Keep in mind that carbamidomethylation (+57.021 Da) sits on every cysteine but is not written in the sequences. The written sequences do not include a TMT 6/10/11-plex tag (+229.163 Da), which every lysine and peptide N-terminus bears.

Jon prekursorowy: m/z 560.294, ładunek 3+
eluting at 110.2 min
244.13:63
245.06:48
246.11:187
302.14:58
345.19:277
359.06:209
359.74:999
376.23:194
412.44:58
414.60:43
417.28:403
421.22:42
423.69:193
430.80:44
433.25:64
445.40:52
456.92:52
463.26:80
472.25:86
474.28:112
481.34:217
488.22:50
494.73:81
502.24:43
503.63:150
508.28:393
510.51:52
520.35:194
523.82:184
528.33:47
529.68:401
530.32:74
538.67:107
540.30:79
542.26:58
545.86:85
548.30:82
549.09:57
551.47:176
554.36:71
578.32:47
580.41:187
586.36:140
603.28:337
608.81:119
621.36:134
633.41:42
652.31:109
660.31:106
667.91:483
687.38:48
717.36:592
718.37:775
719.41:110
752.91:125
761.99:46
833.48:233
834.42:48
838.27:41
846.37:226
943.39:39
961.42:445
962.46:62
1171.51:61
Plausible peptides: {"MLEGGEDPLYVAR": "confident"}
Chemical formula: C71[13C]4H120N17[15N]O23S | Share of listed intensity explained: 70% | Backbone bonds with an ion: 10 of 12 | Protein: ATPase WRNIP1 (WRNIP1, Q96S55) | Location: 525-537 | Precursor neutral mass: 1677.860 Da
Fragment assignments: 246.11: y2+, 345.19: y3+, 359.74: y6++, 417.28: y7++, 423.69: b6++, 472.25: b7-H2O++, 474.28: b2+, 481.34: b7++, 508.28: y4+, 510.51: y9++, 529.68: b8++, 538.67: y10++, 586.36: b9++, 603.28: b3+ or y11++, 621.36: y5+, 660.31: b4+, 667.91: b10++, 717.36: b5+ or b11++, 718.37: y6+, 719.41: y6+ 13C, 752.91: b12++, 833.48: y7+, 834.42: y7+ 13C, 846.37: b6+, 943.39: b7-H2O+, 961.42: b7+, 1171.51: b9+

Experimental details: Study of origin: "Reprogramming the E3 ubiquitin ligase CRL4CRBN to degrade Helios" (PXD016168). The sample is from Homo sapiens. Experimental condition: run type: fraction series; strain: Jurkat; material: cells; health: T-cell acute lymphoblastic leukemia cell line; time: 4 hours; tmt channels: vehicle (DMSO) x3, ALV1 1 µM, ALV2 1 µM; fraction: 5. For digestion, trypsin was used. Tandem mass spectra were obtained on Orbitrap Fusion Lumos by means of CID fragmentation. Fragment m/z values are accurate only to about 0.5.